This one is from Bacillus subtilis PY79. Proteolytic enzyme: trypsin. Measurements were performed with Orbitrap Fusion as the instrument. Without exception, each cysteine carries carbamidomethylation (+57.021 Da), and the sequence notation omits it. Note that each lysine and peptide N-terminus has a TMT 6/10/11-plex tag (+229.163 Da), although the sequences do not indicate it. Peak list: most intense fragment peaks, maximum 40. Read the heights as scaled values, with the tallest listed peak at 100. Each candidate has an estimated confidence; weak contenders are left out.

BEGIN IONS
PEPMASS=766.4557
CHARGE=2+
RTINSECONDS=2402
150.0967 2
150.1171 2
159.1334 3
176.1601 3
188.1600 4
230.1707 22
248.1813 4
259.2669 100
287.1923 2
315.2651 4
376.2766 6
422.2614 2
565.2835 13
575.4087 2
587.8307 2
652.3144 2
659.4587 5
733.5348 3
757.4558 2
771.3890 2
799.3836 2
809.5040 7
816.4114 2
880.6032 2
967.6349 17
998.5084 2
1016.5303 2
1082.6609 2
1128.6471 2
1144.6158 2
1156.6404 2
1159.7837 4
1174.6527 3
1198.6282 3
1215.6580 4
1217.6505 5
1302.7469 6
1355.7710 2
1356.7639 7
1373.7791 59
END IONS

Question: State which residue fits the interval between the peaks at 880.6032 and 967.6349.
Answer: Gap of 87.0317 observed, consistent with residue mass 87.0320 for serine (S).

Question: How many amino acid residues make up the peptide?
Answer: Length: 7 residues.

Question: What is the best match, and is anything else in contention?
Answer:
1) GYN[+0.9840]SFKK | 99%

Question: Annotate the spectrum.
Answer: 376.2766 is y1; 733.5348 is y2; 880.6032 is y3; 967.6349 is y4; 1082.6609 is y5; 287.1923 is b1; 565.2835 is b3; 652.3144 is b4; 799.3836 is b5; 1156.6404 is b6; 422.2614 is a2; 771.3890 is a5; 1128.6471 is a6; 757.4558 is prec-H2O^2; 230.1707 is whole tag

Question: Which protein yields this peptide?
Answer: Small ribosomal subunit protein uS12 (rpsL, P21472), residues 27 to 33.

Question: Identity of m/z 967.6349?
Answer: m/z 967.6349 represents y4, namely the last 4 residues (SFKK), charge 1+.

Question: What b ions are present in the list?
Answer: b1, b3, b4, b5 and b6.